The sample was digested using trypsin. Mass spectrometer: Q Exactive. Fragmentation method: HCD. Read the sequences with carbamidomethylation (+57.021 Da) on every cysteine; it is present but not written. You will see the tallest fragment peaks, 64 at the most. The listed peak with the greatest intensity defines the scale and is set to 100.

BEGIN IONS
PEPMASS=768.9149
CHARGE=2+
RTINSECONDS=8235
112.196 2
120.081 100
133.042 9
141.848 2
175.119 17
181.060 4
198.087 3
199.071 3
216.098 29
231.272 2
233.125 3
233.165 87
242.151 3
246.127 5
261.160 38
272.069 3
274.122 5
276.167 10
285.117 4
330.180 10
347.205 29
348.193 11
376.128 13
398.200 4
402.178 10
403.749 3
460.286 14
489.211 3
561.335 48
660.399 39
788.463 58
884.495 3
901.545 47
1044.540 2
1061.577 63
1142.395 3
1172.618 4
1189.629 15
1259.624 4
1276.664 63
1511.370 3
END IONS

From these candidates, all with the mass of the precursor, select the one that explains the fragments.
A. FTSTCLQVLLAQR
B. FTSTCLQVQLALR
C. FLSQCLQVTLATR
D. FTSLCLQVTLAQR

C. b and y ions that find a matching peak: 1 for A, 1 for B, 13 for C and 1 for D.

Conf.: secure, 99%
Fragment matches: 175.12 = y1, 276.17 = y2, 347.21 = y3, 460.29 = y4, 561.34 = y5, 660.40 = y6, 788.46 = y7, 901.55 = y8, 1061.58 = y9, 1189.63 = y10, 1276.66 = y11, 261.16 = b2, 348.19 = b3, 1044.54 = y9-NH3, 330.18 = b3-H2O, 1172.62 = b10-H2O, 233.17 = a2, 198.09 = int. SQ-H2O, 216.10 = int. SQ, 242.15 = int. LQ, 246.13 = int. CL-CO, 274.12 = int. CL, 376.13 = int. SQC, 402.18 = int. QCL, 489.21 = int. LSQC, 120.08 = immonium F, 133.04 = immonium C(cam)